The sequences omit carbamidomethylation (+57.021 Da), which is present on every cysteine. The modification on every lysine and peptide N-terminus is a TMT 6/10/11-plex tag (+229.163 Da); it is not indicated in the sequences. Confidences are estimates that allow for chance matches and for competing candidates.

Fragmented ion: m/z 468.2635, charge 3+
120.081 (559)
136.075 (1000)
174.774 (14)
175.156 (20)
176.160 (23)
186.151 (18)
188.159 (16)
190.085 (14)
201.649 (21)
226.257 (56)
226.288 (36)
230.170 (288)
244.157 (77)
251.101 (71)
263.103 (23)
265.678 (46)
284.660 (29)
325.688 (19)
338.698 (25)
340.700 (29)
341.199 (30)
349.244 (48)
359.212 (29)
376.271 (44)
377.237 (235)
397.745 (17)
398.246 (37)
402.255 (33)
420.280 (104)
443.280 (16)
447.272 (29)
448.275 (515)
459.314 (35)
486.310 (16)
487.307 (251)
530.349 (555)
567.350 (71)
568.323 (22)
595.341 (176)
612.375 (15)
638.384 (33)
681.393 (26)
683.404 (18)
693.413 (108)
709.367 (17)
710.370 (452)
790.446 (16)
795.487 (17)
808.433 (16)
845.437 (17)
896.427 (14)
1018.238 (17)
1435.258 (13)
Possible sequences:
1) FAFDYAT(-h2o)K	0.90
Modifications: dehydration on T7 | Calculated monoisotopic mass: 1401.7698 Da | Precursor error: -0.8 ppm | Cleavages seen: 7 of 7 | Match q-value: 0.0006 | Source protein: Isocitrate dehydrogenase [NAD] subunit beta, mitochondrial (IDH3B, O43837) | Position in protein: 200-207 | Organism: Homo sapiens | Stretches of unproven order: none
Peak identities:
y1	376.271
y2	459.314
y3	530.349
y3 2+	265.678
y4	693.413
y5	808.433
b1	377.237
b2	448.275
b3	595.341
b4	710.370
y4-NH3 2+	338.698
a1	349.244
a2	420.280
a3	567.350
FD internal	263.103
imm F	120.081
imm Y	136.075
intact tag	230.170

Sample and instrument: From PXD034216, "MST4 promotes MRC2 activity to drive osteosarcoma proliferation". Sample origin: Homo sapiens. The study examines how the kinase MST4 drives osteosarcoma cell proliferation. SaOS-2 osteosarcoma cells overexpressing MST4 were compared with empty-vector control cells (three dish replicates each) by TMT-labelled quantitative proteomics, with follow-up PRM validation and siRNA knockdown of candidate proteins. Sample details: strain: SaOS-2; material: osteosarcoma cells; tmt mix: MST4 overexpression and empty vector control, three replicates each. Proteins were subjected to digestion with trypsin. Mass spectrometer Orbitrap Fusion, fragmentation HCD.